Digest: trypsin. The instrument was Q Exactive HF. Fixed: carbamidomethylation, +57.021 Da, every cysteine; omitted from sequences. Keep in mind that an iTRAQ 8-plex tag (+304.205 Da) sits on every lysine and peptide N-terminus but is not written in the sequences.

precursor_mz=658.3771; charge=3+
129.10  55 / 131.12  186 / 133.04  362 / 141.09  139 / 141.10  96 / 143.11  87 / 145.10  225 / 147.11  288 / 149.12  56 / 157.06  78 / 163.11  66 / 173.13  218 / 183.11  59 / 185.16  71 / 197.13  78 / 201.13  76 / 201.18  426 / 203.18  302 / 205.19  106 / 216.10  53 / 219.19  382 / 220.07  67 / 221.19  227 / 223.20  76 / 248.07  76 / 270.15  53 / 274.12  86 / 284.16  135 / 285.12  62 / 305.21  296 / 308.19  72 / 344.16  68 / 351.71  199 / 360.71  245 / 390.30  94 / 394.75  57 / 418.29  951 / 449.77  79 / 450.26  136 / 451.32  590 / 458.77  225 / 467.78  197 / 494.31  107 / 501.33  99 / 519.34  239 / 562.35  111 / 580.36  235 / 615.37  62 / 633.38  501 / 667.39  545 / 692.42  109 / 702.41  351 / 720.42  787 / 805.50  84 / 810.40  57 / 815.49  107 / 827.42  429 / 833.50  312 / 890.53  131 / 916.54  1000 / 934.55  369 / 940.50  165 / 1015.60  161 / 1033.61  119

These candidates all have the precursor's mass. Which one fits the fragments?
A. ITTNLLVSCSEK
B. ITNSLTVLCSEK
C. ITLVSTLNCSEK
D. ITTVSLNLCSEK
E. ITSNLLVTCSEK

B = ITNSLTVLCSEK.

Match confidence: 99%
What each peak is: 916.54 is b6-H2O; 418.29 is b1; 720.42 is b4; 451.32 is y1; 667.39 is y3; 633.38 is b3; 827.42 is y4; 934.55 is b6; 133.04 is imm(C(cam)); 702.41 is b4-H2O; 833.50 is b5; 305.21 is intact tag; 519.34 is b2; 580.36 is y2; 940.50 is y5; 1015.60 is b7-H2O; 1033.61 is b7; 562.35 is y2-H2O; 692.42 is a4; 815.49 is b5-H2O; 501.33 is b2-H2O; 390.30 is a1; 274.12 is internal LC; 805.50 is a5; 248.07 is internal CS; 220.07 is internal CS-CO; 615.37 is b3-H2O; 216.10 is internal TN